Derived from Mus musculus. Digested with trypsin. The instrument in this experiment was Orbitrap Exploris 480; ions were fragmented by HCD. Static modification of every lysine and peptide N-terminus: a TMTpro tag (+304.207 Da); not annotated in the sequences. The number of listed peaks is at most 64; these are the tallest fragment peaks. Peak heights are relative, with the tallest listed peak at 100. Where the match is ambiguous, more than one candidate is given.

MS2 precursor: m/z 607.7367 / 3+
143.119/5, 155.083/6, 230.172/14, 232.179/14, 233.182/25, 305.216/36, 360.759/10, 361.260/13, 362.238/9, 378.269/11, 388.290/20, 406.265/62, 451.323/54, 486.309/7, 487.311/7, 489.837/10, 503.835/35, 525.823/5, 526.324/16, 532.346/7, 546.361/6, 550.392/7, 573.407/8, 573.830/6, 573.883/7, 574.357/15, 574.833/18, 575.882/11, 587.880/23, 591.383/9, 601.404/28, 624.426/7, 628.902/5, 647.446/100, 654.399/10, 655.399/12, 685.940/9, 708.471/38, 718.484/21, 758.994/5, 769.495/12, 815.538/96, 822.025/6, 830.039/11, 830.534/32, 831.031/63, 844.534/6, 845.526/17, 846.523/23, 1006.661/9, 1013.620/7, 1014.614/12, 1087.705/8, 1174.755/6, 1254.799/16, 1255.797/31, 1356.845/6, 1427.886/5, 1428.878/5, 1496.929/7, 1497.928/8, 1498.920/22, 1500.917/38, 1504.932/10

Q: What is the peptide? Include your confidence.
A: TPAKPAPVK
Confidence: 0.99

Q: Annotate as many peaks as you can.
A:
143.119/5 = unknown, 155.083/6 = unknown, 230.172/14 = unknown, 232.179/14 = unknown, 233.182/25 = unknown, 305.216/36 = cleaved tag, 360.759/10 = unknown, 361.260/13 = unknown, 362.238/9 = unknown, 378.269/11 = a1, 388.290/20 = unknown, 406.265/62 = b1, 451.323/54 = y1, 486.309/7 = unknown, 487.311/7 = unknown, 489.837/10 = unknown, 503.835/35 = b4^2, 525.823/5 = unknown, 526.324/16 = unknown, 532.346/7 = unknown, 546.361/6 = a3, 550.392/7 = y2, 573.407/8 = unknown, 573.830/6 = unknown, 573.883/7 = unknown, 574.357/15 = b3, 574.833/18 = unknown, 575.882/11 = unknown, 587.880/23 = b6^2, 591.383/9 = unknown, 601.404/28 = internal PAK, 624.426/7 = y6^2, 628.902/5 = unknown, 647.446/100 = y3, 654.399/10 = unknown, 655.399/12 = unknown, 685.940/9 = b8^2, 708.471/38 = y8^2, 718.484/21 = y4, 758.994/5 = unknown, 769.495/12 = internal PAKPA, 815.538/96 = y5, 822.025/6 = unknown, 830.039/11 = unknown, 830.534/32 = unknown, 831.031/63 = unknown, 844.534/6 = unknown, 845.526/17 = unknown, 846.523/23 = unknown, 1006.661/9 = b4, 1013.620/7 = unknown, 1014.614/12 = unknown, 1087.705/8 = unknown, 1174.755/6 = b6, 1254.799/16 = unknown, 1255.797/31 = unknown, 1356.845/6 = unknown, 1427.886/5 = unknown, 1428.878/5 = unknown, 1496.929/7 = unknown, 1497.928/8 = unknown, 1498.920/22 = unknown, 1500.917/38 = unknown, 1504.932/10 = unknown

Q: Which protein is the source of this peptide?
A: EG331392 protein (Gm5124, B2RQA0), residues 357 to 365.

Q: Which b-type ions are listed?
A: b1, b3, b4, b6 and b8.

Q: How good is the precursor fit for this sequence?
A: The expected m/z is 607.7308, making the error +9.7 ppm.